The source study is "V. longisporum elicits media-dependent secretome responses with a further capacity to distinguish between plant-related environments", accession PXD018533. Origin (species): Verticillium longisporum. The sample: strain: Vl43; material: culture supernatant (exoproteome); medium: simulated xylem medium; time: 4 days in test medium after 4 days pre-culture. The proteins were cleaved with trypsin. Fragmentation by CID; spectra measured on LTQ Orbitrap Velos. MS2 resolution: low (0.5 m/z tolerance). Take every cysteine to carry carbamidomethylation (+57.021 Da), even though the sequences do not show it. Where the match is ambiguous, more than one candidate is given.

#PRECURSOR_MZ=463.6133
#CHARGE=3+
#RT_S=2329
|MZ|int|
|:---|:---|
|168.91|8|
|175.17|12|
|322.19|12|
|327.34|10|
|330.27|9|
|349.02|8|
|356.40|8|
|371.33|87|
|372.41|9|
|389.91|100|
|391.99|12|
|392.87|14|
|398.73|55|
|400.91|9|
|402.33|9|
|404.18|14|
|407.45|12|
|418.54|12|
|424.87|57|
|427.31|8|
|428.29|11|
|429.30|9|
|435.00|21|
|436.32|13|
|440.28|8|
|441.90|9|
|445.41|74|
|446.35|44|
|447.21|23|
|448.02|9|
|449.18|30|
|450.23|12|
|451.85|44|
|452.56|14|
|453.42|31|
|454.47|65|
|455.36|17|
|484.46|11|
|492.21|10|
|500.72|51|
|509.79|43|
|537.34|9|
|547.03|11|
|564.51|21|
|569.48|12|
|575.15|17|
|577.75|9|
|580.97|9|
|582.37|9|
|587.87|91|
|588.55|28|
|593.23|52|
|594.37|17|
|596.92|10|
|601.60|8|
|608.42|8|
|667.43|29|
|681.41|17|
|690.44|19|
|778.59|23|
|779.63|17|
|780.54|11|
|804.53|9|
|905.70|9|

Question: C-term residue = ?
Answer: Arginine (R).

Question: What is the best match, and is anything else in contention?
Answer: VPPVTVPNTLPVR
Certainty: 99%
Alternative assignments: -

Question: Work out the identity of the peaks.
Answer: {"y1": 175.17, "y3": 371.33, "y3 isotope": 372.41, "y7^2": 398.73, "b9^2": 453.42, "y4": 484.46, "b10-H2O^2": 500.72, "b10^2": 509.79, "b6": 593.23, "b6 isotope": 594.37, "y11^2": 596.92, "b7": 690.44, "b8": 804.53, "b9": 905.70}